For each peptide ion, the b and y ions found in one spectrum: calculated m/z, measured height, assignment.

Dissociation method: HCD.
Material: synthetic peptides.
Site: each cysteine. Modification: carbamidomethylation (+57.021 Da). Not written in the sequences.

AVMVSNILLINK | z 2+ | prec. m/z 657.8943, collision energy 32
147.113|228 y1
171.113|833 b2
261.156|559 y2
302.153|667 b3
374.240|391 y3
401.222|73 b4
487.324|420 y4
488.254|26 b5
572.842|25 y10++
600.408|390 y5
713.492|122 y6
715.381|78 b7
827.535|202 y7
914.567|999 y8
1013.635|487 y9
1144.676|411 y10

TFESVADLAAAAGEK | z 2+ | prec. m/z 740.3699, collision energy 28
147.113|46 y1
249.123|999 b2
276.155|20 y2
333.177|158 y3
378.166|364 b3
404.214|186 y4
458.740|4 y10++
465.198|196 b4
475.251|198 y5
508.275|8 y11++
546.288|313 y6
551.791|4 y12++
564.266|52 b5
616.312|21 y13++
617.325|328 y7
635.304|24 b6
689.846|10 y14++
730.409|182 y8
750.330|24 b7
845.436|374 y9
863.415|11 b8
916.473|932 y10
934.452|8 b9
1005.489|5 b10
1015.542|191 y11
1076.526|4 b11
1102.574|383 y12
1231.616|346 y13
1378.685|4 y14

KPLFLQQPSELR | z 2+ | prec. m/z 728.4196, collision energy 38
175.119|334 y1
226.155|247 b2
288.203|558 y2
339.239|217 b3
417.246|23 y3
486.307|162 b4
504.278|51 y4
601.330|792 y5
664.372|26 y11++
729.389|364 y6
855.509|56 b7
857.448|700 y7
970.532|766 y8
1117.600|999 y9
1168.636|15 b10
1230.684|485 y10
1327.737|621 y11

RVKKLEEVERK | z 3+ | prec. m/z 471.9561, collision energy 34
147.113|147 y1
256.687|599 b4++
303.214|161 y2
313.229|862 b5++
377.750|469 b6++
384.272|344 b3
432.257|210 y3
442.272|291 b7++
512.367|775 b4
531.325|485 y4
660.367|777 y5
789.410|999 y6
902.494|375 y7

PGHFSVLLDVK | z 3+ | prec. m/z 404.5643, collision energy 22
147.113|127 y1
155.081|5 b2
220.108|48 b4++
237.650|33 y4++
246.181|999 y2
263.624|426 b5++
292.140|163 b3
294.192|166 y5++
313.158|157 b6++
343.726|56 y6++
361.208|189 y3
369.700|262 b7++
426.242|91 b8++
439.209|89 b4
460.776|31 y8++
474.292|574 y4
483.756|648 b9++
526.241|271 b5
529.306|16 y9++
557.816|81 y10++
587.376|643 y5
625.309|358 b6
686.445|211 y6
738.393|191 b7
773.477|66 y7
851.477|17 b8
966.504|34 b9

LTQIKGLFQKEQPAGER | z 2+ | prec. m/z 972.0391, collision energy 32
175.119|191 y1
215.139|46 b2
304.162|38 y2
343.198|636 b3
361.183|58 y3
456.282|194 b4
529.273|440 y5
641.398|115 b6
657.331|287 y6
680.354|93 y12++
744.402|273 y13++
754.482|109 b7
786.374|213 y7
800.944|157 y14++
864.973|99 y15++
901.551|52 b8
914.469|228 y8
915.497|206 y16++
1042.528|234 y9
1189.596|434 y10
1286.747|51 b11
1302.680|156 y11
1359.702|999 y12
1414.805|84 b12
1487.797|336 y13
1600.881|87 y14

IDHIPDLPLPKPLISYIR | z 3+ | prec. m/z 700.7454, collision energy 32
175.119|86 y1
229.118|28 b2
366.177|869 b3
431.263|82 y7++
451.266|137 y3
479.261|287 b4
538.298|47 y4
543.837|128 y9++
576.314|25 b5
648.906|220 y11++
651.382|61 y5
691.341|62 b6
705.448|304 y12++
762.961|35 y13++
764.466|55 y6
804.425|150 b7
811.487|999 y14++
861.519|702 y7
868.029|134 y15++
901.478|43 b8
989.614|56 y8
1014.562|91 b9
1086.667|529 y9
1199.751|34 y10
1296.804|129 y11
1621.968|27 y14

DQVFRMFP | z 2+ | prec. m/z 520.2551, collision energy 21
116.071|883 y1
244.093|480 b2
343.161|175 b3
462.723|202 b7++
697.349|392 y5
777.371|288 b6
796.417|507 y6
924.440|999 b7

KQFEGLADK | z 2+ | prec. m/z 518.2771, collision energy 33
147.113|547 y1
257.161|180 b2
262.140|643 y2
267.140|2 b4++
295.650|4 b5++
333.177|584 y3
387.711|3 b7++
390.200|7 y7++
404.229|78 b3
445.224|121 b8++
446.261|115 y4
454.230|11 y8++
503.282|563 y5
533.272|46 b4
590.293|79 b5
632.325|289 y6
703.377|112 b6
774.414|76 b7
779.393|999 y7
889.441|248 b8
907.452|415 y8